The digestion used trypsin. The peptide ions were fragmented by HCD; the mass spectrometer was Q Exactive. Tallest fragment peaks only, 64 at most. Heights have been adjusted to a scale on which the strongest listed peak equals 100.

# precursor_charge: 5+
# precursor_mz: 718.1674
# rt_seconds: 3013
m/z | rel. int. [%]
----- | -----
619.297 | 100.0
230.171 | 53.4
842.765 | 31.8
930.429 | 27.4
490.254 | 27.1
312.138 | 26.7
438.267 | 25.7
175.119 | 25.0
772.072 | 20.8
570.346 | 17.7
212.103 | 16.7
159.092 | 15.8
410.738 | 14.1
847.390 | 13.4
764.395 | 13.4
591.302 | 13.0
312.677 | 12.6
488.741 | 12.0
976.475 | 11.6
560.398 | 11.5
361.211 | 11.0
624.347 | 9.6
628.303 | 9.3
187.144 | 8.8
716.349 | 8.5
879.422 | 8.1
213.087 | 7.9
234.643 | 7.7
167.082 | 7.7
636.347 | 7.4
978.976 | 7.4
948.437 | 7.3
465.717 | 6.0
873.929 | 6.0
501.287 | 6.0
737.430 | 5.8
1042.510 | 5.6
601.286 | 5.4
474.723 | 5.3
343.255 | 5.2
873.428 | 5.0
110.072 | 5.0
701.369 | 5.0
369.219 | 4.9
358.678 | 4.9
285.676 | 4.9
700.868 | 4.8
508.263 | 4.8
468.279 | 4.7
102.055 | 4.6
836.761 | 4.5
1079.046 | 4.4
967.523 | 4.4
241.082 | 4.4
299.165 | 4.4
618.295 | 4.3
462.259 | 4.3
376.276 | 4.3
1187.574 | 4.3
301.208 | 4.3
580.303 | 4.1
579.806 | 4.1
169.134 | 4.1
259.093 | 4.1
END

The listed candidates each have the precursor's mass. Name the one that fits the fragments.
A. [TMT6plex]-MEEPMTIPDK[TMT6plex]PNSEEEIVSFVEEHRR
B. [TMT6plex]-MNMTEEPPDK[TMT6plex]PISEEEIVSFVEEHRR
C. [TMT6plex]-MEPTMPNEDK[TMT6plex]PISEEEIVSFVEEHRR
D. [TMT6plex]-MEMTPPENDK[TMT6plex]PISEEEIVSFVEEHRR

Answer: A ([TMT6plex]-MEEPMTIPDK[TMT6plex]PNSEEEIVSFVEEHRR).

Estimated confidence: secure, 99%
Ion assignments:
  175.119 y1+
  468.279 y3+
  234.643 y3++
  299.165 y4++
  579.806 y9++
  636.347 y10++
  700.868 y11++
  873.428 y14++
  978.976 y16++
  772.072 y17+++
  842.765 y19+++
  361.211 b1+
  490.254 b2+
  619.297 b3+
  716.349 b4+
  847.390 b5+
  948.437 b6+
  1042.510 y8-NH3+
  601.286 b3-H2O+
  930.429 b6-H2O+
  462.259 a2+
  591.302 a3+
  212.103 internal-PN
  213.087 internal-PD
  241.082 internal-EE-H2O
  259.093 internal-EE
  570.346 internal-PDK[TMT6plex]
  102.055 imm(E)
  110.072 imm(H)
  230.171 intact tag
  580.303 y9++ isotope
  701.369 y11++ isotope
  873.929 y14++ isotope